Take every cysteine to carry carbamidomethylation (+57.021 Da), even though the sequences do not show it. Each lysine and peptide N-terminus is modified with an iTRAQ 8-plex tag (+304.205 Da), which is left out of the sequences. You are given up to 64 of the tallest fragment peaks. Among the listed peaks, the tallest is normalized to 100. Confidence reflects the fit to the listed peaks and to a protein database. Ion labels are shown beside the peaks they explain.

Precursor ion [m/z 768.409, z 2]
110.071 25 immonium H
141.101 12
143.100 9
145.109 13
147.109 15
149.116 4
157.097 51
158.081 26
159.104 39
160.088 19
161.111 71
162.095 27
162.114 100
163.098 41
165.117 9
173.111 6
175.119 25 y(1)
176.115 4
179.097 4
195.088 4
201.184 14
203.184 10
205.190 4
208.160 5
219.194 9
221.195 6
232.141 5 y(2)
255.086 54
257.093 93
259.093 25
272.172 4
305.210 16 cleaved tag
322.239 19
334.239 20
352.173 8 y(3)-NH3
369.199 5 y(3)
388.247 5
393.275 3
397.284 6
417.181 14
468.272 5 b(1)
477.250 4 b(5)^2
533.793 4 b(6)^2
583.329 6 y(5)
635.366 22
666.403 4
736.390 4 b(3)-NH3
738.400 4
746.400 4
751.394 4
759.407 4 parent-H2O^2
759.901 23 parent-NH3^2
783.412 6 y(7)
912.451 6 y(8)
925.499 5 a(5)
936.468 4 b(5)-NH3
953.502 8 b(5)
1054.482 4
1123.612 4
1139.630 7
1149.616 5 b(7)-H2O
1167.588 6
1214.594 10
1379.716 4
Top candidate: YREAELTHGR
Match probability: 0.90
Calculated mass: 1534.8159 Da
Explained intensity: 17%
Cleavages seen: 8 of 9
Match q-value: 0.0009
Taxon: Phaeodactylum tricornutum
Neutral mass: 1534.803 Da
Residues whose order the peaks leave open: A4-E5

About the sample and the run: Derived from Phaeodactylum tricornutum. Sample conditions: material: cells. The sample was digested using trypsin. The experiment used LTQ Orbitrap Velos as its mass spectrometer.